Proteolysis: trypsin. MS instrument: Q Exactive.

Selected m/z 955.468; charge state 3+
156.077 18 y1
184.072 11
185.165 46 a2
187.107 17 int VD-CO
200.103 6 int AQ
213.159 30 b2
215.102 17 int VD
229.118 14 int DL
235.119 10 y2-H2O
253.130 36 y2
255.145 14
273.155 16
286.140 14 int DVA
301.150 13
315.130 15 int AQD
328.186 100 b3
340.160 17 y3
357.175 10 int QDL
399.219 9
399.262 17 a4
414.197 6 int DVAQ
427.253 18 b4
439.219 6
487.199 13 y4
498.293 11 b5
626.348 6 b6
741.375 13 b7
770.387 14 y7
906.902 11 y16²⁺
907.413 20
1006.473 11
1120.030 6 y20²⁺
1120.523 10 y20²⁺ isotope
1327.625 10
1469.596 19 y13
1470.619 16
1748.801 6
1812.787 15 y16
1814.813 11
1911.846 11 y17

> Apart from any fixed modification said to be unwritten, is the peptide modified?
Yes, this peptide carries carbamidomethylation on C15 and oxidation on M23.

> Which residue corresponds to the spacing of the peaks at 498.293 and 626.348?
The two peaks differ by 128.055; this matches glutamine (Q), residue mass 128.059.

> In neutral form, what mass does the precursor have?
That works out to 2863.382 Da: (m/z − 1.00728) × 3.

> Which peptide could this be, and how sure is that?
{"LVDVAQDLVVTEIDC[Carbamidomethyl]GTEHGLLM[Oxidation]SPH": 0.99}

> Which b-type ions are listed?
b2, b3, b4, b5, b6 and b7.

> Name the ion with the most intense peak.
Ion b3 is the peak at m/z 328.186: the first 3 residues (LVD), charge 1+.

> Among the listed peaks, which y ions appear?
y1, y2, y3, y4, y7, y13, y16, y17 and y20.